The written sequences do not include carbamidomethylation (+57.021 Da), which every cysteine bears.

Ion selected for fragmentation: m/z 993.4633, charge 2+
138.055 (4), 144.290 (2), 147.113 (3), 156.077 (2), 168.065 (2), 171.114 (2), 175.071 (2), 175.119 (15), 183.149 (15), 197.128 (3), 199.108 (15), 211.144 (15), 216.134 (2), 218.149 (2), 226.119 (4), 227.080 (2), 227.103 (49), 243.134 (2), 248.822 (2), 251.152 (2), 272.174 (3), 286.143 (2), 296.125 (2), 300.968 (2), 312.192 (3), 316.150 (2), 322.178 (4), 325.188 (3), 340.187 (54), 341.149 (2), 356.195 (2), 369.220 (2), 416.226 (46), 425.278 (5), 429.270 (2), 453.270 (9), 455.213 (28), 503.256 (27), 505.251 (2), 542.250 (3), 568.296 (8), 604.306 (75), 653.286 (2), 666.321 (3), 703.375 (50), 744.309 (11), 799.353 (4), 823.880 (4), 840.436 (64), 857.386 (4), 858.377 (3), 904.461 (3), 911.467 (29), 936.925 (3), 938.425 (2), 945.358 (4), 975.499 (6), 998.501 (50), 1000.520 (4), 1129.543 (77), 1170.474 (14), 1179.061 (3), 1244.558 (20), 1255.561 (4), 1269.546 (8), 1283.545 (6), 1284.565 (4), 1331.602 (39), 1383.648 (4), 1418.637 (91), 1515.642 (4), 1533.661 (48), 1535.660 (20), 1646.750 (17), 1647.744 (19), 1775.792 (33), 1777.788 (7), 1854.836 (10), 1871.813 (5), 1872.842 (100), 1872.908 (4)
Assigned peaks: 175.071: internal SS; 175.119: y1; 183.149: a2; 199.108: internal PE-CO; 211.144: b2; 227.103: internal PE; 243.134: internal EI; 312.192: a3; 316.150: internal IDS; 322.178: b3-H2O; 340.187: b3; 416.226: y4; 425.278: a4; 453.270: b4; 455.213: internal PEID; 503.256: y5; 542.250: internal PEIDS; 568.296: b5; 604.306: y6; 703.375: y7; 823.880: y16++; 840.436: y8; 857.386: b8; 911.467: y9; 936.925: y18++; 998.501: y10; 1129.543: y11; 1244.558: y12; 1255.561: a12; 1283.545: b12; 1331.602: y13; 1418.637: y14; 1515.642: y15-H2O; 1533.661: y15; 1646.750: y16; 1647.744: y16 isotope; 1775.792: y17; 1854.836: y18-H2O; 1872.842: y18
Candidate: IPEIDSSDMSAHVTSPSGR 99%
Molecular formula: C81H132N24O32S
Theoretical neutral mass: 1984.9160 Da
Matched intensity: 87%
Cleavages seen: 16 of 18
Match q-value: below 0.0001

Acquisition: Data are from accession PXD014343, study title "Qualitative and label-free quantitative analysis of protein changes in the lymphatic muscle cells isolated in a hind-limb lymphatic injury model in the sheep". The biological source of the sample is Ovis aries. Recorded for this sample: material: primary lymphatic muscle cells (cultured); medium: DMEM high glucose with 10% fetal bovine serum; pooling: cells pooled from three sheep by leg of origin. Cleaved with trypsin. Data were collected on Q Exactive.